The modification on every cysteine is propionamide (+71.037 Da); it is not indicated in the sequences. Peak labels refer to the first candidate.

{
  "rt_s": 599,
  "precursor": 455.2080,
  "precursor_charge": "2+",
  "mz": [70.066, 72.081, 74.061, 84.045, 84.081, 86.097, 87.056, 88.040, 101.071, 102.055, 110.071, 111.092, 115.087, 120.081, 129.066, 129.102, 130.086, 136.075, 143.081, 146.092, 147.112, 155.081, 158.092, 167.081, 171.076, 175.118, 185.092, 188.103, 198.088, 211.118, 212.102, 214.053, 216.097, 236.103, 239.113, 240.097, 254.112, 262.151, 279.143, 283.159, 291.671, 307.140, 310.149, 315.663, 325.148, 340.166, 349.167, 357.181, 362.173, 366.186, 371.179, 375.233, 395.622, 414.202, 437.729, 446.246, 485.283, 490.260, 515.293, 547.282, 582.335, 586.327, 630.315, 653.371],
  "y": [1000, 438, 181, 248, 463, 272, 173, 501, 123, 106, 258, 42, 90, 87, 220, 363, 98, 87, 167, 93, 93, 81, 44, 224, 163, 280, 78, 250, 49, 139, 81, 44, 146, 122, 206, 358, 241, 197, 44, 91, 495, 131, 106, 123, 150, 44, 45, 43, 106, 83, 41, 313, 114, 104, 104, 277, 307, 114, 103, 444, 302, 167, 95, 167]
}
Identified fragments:
| m/z | ion |
|---|---|
| 175.118 | y1 +R |
| 262.151 | y2 +S |
| 375.233 | y3 +L |
| 490.260 | y4 +D |
| 547.282 | y5 +G |
| 216.097 | b2 +NT |
| 158.092 | y1-NH3 |
| 630.315 | y6-CH4SO |
| 198.088 | b2-H2O |
| 87.056 | a1 |
| 188.103 | a2 |
| 74.061 | Imm-T |
| 86.097 | Imm-L/I |
| 88.040 | Imm-D |
First choice: NTM(ox)GDLSR
Probability: 99%
Calculated monoisotopic mass: 908.4022 Da; Precursor error: -0.8 ppm; Protein match: Neuronal pentraxin-1 (NPTX1, Q15818); Location: 116-123; Precursor neutral mass: 908.401 Da; Order not shown by the fragments: N1-T2

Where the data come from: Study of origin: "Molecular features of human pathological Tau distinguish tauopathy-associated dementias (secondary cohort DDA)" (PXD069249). organism=Homo sapiens. The sample: material: brain tissue, Brodmann area 39; extract: sarkosyl-insoluble fraction; clinical group: corticobasal degeneration. Digestion of the proteins employed trypsin. The spectra come from Q Exactive HF, and fragmentation was by HCD.